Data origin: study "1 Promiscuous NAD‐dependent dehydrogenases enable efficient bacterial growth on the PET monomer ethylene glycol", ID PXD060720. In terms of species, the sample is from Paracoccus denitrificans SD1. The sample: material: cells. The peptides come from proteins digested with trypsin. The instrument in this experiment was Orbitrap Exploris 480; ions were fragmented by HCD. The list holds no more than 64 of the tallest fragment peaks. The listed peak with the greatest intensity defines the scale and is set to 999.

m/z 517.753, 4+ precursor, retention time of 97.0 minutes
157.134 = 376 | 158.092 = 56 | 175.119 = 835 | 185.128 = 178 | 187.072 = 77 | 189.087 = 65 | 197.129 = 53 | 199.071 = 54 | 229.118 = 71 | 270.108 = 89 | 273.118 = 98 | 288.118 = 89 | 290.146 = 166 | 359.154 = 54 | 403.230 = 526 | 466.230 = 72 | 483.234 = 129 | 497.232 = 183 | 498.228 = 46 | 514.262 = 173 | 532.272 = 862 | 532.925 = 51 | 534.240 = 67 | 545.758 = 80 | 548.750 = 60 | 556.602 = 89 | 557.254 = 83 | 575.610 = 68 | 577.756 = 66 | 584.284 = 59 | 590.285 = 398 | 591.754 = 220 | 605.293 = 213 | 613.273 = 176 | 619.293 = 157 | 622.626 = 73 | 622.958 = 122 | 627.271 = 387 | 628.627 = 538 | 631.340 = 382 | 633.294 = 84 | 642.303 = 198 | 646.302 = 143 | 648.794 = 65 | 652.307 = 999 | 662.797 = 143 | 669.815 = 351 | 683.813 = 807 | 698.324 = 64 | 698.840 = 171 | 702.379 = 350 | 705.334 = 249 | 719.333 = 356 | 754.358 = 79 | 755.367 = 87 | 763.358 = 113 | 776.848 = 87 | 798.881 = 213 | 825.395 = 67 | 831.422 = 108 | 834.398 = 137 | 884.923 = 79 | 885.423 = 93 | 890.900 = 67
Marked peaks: -
Top hit: none found